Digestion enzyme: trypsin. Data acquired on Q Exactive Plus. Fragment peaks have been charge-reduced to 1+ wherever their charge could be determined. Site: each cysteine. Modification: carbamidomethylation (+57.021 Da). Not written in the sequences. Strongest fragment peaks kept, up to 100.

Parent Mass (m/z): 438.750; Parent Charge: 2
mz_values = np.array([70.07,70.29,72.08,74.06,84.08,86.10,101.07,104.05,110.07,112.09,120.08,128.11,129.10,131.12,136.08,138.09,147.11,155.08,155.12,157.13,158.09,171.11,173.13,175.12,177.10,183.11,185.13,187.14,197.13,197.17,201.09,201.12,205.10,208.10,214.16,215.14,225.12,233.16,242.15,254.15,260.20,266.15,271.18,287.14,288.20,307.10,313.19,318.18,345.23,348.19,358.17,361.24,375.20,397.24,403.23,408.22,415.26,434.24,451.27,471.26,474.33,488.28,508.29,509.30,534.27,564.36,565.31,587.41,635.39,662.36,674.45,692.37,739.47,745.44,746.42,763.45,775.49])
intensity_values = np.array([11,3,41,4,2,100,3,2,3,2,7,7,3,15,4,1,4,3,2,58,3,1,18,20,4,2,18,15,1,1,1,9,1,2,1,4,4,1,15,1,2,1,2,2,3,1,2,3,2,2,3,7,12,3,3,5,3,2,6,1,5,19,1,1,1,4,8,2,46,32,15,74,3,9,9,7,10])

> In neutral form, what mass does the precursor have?
In daltons, 875.485, from (m/z − 1.00728) × 2.

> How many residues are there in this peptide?
It contains 8 residues.

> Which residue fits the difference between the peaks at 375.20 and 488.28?
For a gap of 113.08, the match is leucine or isoleucine (L/I), with residue mass 113.08.

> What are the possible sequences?
ALGFIAER, 0.99

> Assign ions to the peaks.
86.10,L/I immonium
112.09,R-NH3 immonium
120.08,F immonium
157.13,a2
158.09,y1-NH3
171.11,internal LG
175.12,y1
177.10,internal GF-CO
185.13,b2
201.09,internal AE
205.10,internal GF
214.16,a3
242.15,b3
287.14,y2-NH3
318.18,y5++
358.17,y3-NH3
375.20,y3
403.23,y7++
471.26,y4-NH3
488.28,y4
692.37,y6

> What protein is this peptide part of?
Glutamyl-tRNA synthetase (gltX_2, A0A377LUY4), residues 232 to 239 (shared; other genes: 1).